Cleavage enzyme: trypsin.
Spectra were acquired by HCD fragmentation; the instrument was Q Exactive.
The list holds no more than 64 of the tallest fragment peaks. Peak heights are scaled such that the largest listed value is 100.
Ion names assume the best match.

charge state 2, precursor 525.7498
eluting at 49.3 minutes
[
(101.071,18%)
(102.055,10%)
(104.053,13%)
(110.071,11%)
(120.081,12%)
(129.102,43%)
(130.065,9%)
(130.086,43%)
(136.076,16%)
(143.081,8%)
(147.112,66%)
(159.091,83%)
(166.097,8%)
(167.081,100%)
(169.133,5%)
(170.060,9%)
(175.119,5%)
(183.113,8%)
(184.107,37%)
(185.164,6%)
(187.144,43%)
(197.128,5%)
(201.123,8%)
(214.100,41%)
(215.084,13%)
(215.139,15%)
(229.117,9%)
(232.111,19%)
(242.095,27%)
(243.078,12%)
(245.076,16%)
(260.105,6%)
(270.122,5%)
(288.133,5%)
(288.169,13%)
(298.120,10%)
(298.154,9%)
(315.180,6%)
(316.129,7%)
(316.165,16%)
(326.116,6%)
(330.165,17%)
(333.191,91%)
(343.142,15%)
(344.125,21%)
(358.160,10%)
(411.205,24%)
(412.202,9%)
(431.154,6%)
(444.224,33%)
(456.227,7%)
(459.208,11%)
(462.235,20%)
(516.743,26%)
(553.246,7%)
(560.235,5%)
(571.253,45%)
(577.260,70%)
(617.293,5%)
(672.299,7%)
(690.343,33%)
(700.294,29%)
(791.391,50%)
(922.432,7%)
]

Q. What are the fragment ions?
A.
a1	101.071
Imm-E	102.055
Imm-M	104.053
y1-H2O	129.102
y1-NH3	130.086
y1	147.112
Imm-W	159.091
int(TL-CO)	187.144
int(TL-H2O)	197.128
int(LD-CO)	201.123
int(TL)	215.139
int(LD)	229.117
a2	232.111
b2-H2O	242.095
b2-NH3	243.078
int(DE)	245.076
b2	260.105
int(EW-CO)	288.133
int(EW-H2O)	298.120
y2-H2O	315.180
int(EW)	316.129
y2-NH3	316.165
int(TLD)	330.165
y2	333.191
b3-H2O	343.142
b3-NH3	344.125
int(LDE)	358.160
int(DEW)	431.154
y3-H2O	444.224
b4-H2O	456.227
int(TLDE)	459.208
y3	462.235
parent-H2O^2	516.743
y4-NH3	560.235
b5-H2O	571.253
y4	577.260
y5	690.343
b6-H2O	700.294
y6	791.391
y7	922.432

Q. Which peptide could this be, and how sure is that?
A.
1. QMTLDEWK	99%

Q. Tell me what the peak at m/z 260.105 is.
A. You are looking at b2 at m/z 260.105, which corresponds to the first 2 residues (QM), charge 1+.

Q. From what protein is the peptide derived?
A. FI06040p (CG11844-RB, B5RIY3), residues 256 to 263 (shared; other genes: 3).

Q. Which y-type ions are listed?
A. y1, y2, y3, y4, y5, y6 and y7.

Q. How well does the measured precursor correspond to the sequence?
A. Theory gives m/z 525.7499; the error is then -0.1 ppm.